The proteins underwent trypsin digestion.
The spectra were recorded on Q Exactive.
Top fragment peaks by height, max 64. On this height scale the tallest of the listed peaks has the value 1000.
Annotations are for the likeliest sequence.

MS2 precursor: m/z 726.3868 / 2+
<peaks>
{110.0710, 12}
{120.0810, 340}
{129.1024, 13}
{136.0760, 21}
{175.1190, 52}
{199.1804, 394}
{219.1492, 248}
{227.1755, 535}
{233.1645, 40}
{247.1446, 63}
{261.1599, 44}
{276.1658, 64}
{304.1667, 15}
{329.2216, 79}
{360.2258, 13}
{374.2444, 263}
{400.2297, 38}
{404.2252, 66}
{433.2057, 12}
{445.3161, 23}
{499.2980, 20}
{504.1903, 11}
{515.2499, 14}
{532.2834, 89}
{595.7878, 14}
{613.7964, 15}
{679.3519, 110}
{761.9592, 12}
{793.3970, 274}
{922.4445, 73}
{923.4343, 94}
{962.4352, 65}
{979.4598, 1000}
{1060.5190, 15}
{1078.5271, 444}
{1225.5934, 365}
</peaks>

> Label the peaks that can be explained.
  175.1190 y1
  276.1658 y2
  404.2252 y3
  532.2834 y4
  679.3519 y5
  793.3970 y6
  922.4445 y7
  979.4598 y8
  1078.5271 y9
  1225.5934 y10
  227.1755 b2
  374.2444 b3
  962.4352 y8-NH3
  1060.5190 y9-H2O
  199.1804 a2
  219.1492 internal FV-CO
  233.1645 internal LF-CO
  247.1446 internal FV
  261.1599 internal LF
  304.1667 internal FVG
  360.2258 internal LFV
  433.2057 internal FVGE
  120.0810 Imm-F

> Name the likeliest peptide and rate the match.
{"LLFVGENFQQTR": "99%"}

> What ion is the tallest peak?
mz=979.4598; ion=y8; description=the last 8 residues (GENFQQTR), charge 1+

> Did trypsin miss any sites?
No missed sites.